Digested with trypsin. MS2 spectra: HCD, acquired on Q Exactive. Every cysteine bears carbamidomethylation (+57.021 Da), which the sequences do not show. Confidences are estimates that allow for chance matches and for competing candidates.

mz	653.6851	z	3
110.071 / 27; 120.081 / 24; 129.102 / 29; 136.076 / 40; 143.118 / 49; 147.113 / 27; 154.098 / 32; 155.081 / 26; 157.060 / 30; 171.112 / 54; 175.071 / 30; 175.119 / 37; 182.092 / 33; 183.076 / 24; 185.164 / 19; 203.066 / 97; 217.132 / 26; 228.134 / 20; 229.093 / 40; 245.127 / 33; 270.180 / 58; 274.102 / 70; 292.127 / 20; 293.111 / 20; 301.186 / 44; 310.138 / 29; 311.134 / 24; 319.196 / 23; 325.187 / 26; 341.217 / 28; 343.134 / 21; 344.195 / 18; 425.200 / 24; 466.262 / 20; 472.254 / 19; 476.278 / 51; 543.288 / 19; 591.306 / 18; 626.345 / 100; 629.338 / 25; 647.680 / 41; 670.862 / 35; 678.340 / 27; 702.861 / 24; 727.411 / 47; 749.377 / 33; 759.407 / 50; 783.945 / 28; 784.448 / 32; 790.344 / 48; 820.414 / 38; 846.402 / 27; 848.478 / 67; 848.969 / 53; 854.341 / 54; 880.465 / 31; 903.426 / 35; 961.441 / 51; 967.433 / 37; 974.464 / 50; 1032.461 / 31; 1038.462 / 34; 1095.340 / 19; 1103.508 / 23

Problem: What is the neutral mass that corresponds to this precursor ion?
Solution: Applying (m/z − 1.00728) × 3 yields 1958.033 Da.

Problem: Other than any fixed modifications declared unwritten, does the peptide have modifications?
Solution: Yes, oxidation on M6.

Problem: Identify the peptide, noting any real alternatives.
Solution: QAELLM[Oxidation]RPAIAASDSITR (confidence 0.99)

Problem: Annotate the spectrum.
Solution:
* 175.119 = y1 +R
* 476.278 = y4 +SIT
* 591.306 = y5 +D
* 678.340 = y6 +S
* 749.377 = y7 +A
* 820.414 = y8 +A
* 629.338 = y12 2+
* 702.861 = y13 2+ +M[Oxidation]
* 759.407 = y14 2+ +L
* 880.465 = y16 2+ +EL
* 670.862 = y13-CH4SO 2+
* 727.411 = y14-CH4SO 2+
* 182.092 = b2-H2O
* 183.076 = b2-NH3
* 311.134 = b3-H2O
* 425.200 = b4-NH3
* 647.680 = p-H2O 3+
* 274.102 = int. ASD